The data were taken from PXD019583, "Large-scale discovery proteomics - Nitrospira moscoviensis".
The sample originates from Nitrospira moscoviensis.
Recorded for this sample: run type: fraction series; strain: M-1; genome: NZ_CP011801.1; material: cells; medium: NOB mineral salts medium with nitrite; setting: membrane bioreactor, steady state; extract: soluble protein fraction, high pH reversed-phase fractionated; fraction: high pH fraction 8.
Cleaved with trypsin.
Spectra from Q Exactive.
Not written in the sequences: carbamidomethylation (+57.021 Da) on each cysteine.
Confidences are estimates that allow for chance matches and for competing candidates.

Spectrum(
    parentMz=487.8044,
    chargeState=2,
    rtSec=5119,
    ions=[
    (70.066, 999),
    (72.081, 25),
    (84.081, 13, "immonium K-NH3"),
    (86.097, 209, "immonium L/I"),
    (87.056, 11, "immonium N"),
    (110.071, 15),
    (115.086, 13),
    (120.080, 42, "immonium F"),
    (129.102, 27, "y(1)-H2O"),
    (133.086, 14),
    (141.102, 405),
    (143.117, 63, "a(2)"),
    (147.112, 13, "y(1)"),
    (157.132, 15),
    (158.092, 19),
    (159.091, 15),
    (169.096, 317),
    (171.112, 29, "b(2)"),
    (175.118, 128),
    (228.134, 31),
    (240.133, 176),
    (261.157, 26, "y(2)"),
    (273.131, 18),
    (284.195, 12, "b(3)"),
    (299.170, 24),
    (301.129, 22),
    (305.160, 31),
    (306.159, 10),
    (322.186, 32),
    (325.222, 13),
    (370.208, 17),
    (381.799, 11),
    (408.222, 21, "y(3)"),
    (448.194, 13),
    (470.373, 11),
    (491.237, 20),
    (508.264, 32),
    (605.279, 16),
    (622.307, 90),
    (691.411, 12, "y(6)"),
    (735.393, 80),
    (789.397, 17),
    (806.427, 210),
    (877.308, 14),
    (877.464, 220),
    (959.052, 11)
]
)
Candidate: GLLGLIFNK, probable
PTMs: none
Molecular formula: C47H79N11O11
Calculated mass: 973.5961 Da
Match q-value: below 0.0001
Protein: site-specific DNA-methyltransferase (adenine-specific) (NITMOv2_1889, A0A0K2GBR2)
Protein positions: 89-97
Taxon: Nitrospira moscoviensis
Residues the ladder does not order: G1-L2, G4-I6